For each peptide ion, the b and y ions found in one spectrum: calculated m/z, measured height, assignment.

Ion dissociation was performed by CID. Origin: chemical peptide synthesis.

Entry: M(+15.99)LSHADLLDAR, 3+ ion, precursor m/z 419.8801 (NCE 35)
    1012.477 [1] (b9)
    910.474 [1] (y8)
    897.450 [8] (b8)
    784.366 [326] (b7)
    773.415 [19] (y7)
    702.378 [74] (y6)
    671.282 [154] (b6)
    587.351 [138] (y5)
    556.255 [199] (b5)
    555.799 [199] (y10^2)
    542.261 [8] (b10^2)
    506.742 [490] (b9^2)
    499.257 [498] (y9^2)
    485.218 [55] (b4)
    474.267 [652] (y4)
    455.741 [28] (y8^2)
    449.229 [249] (b8^2)
    392.687 [531] (b7^2)
    387.211 [41] (y7^2)
    361.183 [1000] (y3)
    351.693 [12] (y6^2)
    348.159 [14] (b3)
    336.145 [193] (b6^2)
    294.179 [65] (y5^2)
    278.631 [37] (b5^2)
    261.127 [72] (b2)
    246.156 [894] (y2)
    243.112 [20] (b4^2)
    237.637 [98] (y4^2)
    181.095 [11] (y3^2)
    175.119 [24] (y1)

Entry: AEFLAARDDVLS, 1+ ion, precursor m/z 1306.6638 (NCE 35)
    1235.627 [9] (y11)
    1201.621 [406] (b11)
    1106.584 [495] (y10)
    1088.537 [214] (b10)
    989.469 [1000] (b9)
    959.516 [23] (y9)
    874.442 [224] (b8)
    846.432 [26] (y8)
    775.394 [20] (y7)
    759.415 [82] (b7)
    704.357 [12] (y6)
    603.314 [21] (b6)
    548.256 [1] (y5)
    532.277 [16] (b5)
    461.239 [6] (b4)
    433.229 [4] (y4)

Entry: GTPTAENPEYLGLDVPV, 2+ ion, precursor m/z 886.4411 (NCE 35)
    1613.806 [1] (y15)
    1557.743 [1000] (b15)
    1516.753 [1] (y14)
    1458.675 [62] (b14)
    1415.705 [23] (y13)
    1344.668 [30] (y12)
    1343.648 [64] (b13)
    1230.564 [16] (b12)
    1215.626 [186] (y11)
    1173.542 [160] (b11)
    1101.583 [165] (y10)
    1060.458 [84] (b10)
    1004.530 [3] (y9)
    897.395 [11] (b9)
    875.487 [33] (y8)
    768.352 [3] (b8)
    712.424 [70] (y7)
    671.299 [58] (b7)
    599.340 [59] (y6)
    557.257 [90] (b6)
    542.318 [7] (y5)
    429.234 [13] (y4)
    428.214 [7] (b5)
    357.177 [14] (b4)
    314.207 [15] (y3)

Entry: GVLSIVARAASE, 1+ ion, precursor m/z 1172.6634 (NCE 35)
    1115.642 [44] (y11)
    1025.610 [916] (b11)
    1016.573 [112] (y10)
    938.578 [275] (b10)
    903.489 [242] (y9)
    867.541 [233] (b9)
    816.457 [151] (y8)
    796.504 [1000] (b8)
    703.373 [122] (y7)
    640.403 [81] (b7)
    604.305 [126] (y6)
    569.366 [82] (b6)
    533.268 [107] (y5)
    470.297 [45] (b5)
    377.167 [8] (y4)
    357.213 [24] (b4)

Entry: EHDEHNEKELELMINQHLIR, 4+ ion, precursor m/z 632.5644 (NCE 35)
    1266.699 [9] (y10)
    1177.066 [4] (b19^2)
    1148.460 [12] (b9)
    1137.656 [24] (y9)
    1131.071 [2] (y18^2)
    1120.524 [13] (b18^2)
    1073.557 [12] (y17^2)
    1063.982 [15] (b17^2)
    1024.572 [69] (y8)
    1019.418 [43] (b8)
    1009.036 [17] (y16^2)
    995.452 [53] (b16^2)
    940.507 [63] (y15^2)
    893.532 [161] (y7)
    891.323 [66] (b7)
    874.401 [188] (b14^2)
    818.964 [208] (y13^2)
    817.859 [215] (b13^2)
    800.069 [218] (y19^3)
    785.046 [63] (b19^3)
    780.448 [479] (y6)
    762.280 [167] (b6)
    754.916 [1000] (y12^2)
    754.383 [1000] (y18^3)
    752.339 [134] (b12^2)
    747.352 [92] (b18^3)
    709.657 [34] (b17^3)
    695.797 [99] (b11^2)
    690.395 [450] (y11^2)
    673.026 [367] (y16^3)
    666.405 [222] (y5)
    648.237 [52] (b5)
    633.853 [8] (y10^2)
    621.284 [401] (b15^3)
    589.326 [151] (y14^3)
    583.270 [122] (b14^3)
    574.734 [121] (b9^2)
    569.332 [392] (y9^2)
    546.312 [164] (y13^3)
    545.575 [100] (b13^3)
    538.346 [492] (y4)
    512.790 [256] (y8^2)
    510.212 [101] (b8^2)
    503.613 [57] (y12^3)
    501.895 [326] (b12^3)
    464.201 [19] (b11^3)
    447.269 [302] (y7^2)
    446.165 [32] (b7^2)
    421.186 [28] (b10^3)
    401.287 [247] (y3)
    390.727 [124] (y6^2)
    383.492 [36] (b9^3)
    382.136 [107] (b3)
    381.644 [55] (b6^2)
    342.196 [30] (y8^3)
    340.477 [49] (b8^3)
    324.622 [56] (b5^2)
    298.515 [27] (y7^3)
    288.203 [122] (y2)
    269.677 [67] (y4^2)
    267.109 [48] (b2)
    260.821 [36] (y6^3)
    256.093 [25] (b4^2)
    222.806 [11] (y5^3)
    201.147 [18] (y3^2)
    191.572 [13] (b3^2)
    180.120 [2] (y4^3)

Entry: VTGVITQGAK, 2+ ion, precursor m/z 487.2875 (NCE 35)
    874.499 [86] (y9)
    827.462 [94] (b9)
    773.452 [1000] (y8)
    756.425 [32] (b8)
    716.430 [148] (y7)
    699.404 [62] (b7)
    617.362 [999] (y6)
    571.345 [38] (b6)
    504.278 [382] (y5)
    470.297 [391] (b5)
    437.753 [155] (y9^2)
    403.230 [97] (y4)
    387.229 [64] (y8^2)
    357.213 [378] (b4)
    309.184 [18] (y6^2)
    275.171 [92] (y3)
    258.145 [122] (b3)
    218.150 [30] (y2)
    201.123 [285] (b2)
    147.113 [31] (y1)

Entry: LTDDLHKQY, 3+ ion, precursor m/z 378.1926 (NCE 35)
    918.432 [1] (y7)
    823.431 [10] (b7)
    803.405 [19] (y6)
    695.336 [2] (b6)
    688.378 [33] (y5)
    575.294 [135] (y4)
    558.277 [23] (b5)
    476.248 [222] (b8^2)
    445.193 [1000] (b4)
    438.235 [201] (y3)
    412.219 [25] (b7^2)
    348.172 [69] (b6^2)
    330.166 [51] (b3)
    310.140 [66] (y2)
    288.150 [181] (y4^2)
    219.621 [5] (y3^2)
    215.139 [829] (b2)
    182.081 [143] (y1)

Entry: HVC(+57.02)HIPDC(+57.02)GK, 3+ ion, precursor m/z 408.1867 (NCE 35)
    859.388 [1] (b7)
    826.388 [1] (y7)
    744.361 [1] (b6)
    689.329 [17] (y6)
    647.308 [96] (b5)
    576.245 [1000] (y5)
    543.247 [42] (y9^2)
    538.724 [24] (b9^2)
    534.224 [645] (b4)
    510.213 [10] (b8^2)
    493.713 [29] (y8^2)
    479.192 [34] (y4)
    430.198 [40] (b7^2)
    397.165 [77] (b3)
    372.684 [36] (b6^2)
    364.165 [76] (y3)
    345.168 [63] (y6^2)
    324.158 [433] (b5^2)
    288.626 [284] (y5^2)
    267.616 [190] (b4^2)
    240.100 [3] (y4^2)
    237.135 [33] (b2)
    204.134 [1] (y2)
    199.086 [1] (b3^2)
    147.113 [3] (y1)